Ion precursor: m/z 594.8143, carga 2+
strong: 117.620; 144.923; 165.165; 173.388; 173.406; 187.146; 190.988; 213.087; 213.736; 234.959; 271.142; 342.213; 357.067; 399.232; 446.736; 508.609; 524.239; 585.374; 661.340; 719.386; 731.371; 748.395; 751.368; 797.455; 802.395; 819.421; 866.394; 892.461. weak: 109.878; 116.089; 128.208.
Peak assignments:
661.340,y7
748.395,y8 +S
819.421,y9 +A
271.142,b3 +VGN
731.371,y8-NH3
802.395,y9-NH3
Top candidate: VGNVASTPSGATK, fairly high, 85%
Modifications: none
Formula: C49H85N15O19
Mass error: -0.5 ppm
Bond coverage: 4 of 12
Organism: Ferrimicrobium acidiphilum
Observed mass: 1187.614 Da
Residues whose order the peaks leave open: V1-N3, T7-K13

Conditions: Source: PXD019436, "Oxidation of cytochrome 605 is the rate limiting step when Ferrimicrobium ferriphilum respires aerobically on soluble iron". This one is from Ferrimicrobium acidiphilum DSM 19497. Sample details: run type: fraction series; strain: DSM 19497; material: cells; fraction: basic reverse phase fraction 01. Proteolytic enzyme: trypsin. Instrument: Orbitrap Fusion; fragmentation: HCD.